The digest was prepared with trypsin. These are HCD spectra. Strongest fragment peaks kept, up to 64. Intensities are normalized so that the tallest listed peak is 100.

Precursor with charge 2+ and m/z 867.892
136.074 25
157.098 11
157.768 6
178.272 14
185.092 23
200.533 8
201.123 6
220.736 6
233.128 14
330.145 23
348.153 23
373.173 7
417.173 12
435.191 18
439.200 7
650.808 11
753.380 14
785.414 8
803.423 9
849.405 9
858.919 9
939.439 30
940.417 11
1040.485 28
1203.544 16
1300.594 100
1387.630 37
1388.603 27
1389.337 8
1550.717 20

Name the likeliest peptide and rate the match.
SPYSPYTGEGMLYNR (99%)

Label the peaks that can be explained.
  753.380 y6
  939.439 y8 +GE
  1040.485 y9 +T
  1203.544 y10 +Y
  1300.594 y11 +P
  650.808 y11^2
  1387.630 y12 +S
  1550.717 y13 +Y
  185.092 b2 +SP
  348.153 b3 +Y
  435.191 b4 +S
  330.145 b3-H2O
  417.173 b4-H2O
  157.098 a2
  136.074 imm Y

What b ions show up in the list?
b2, b3 and b4.

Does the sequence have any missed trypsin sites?
There are none.

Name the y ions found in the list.
y6, y8, y9, y10, y11, y12 and y13.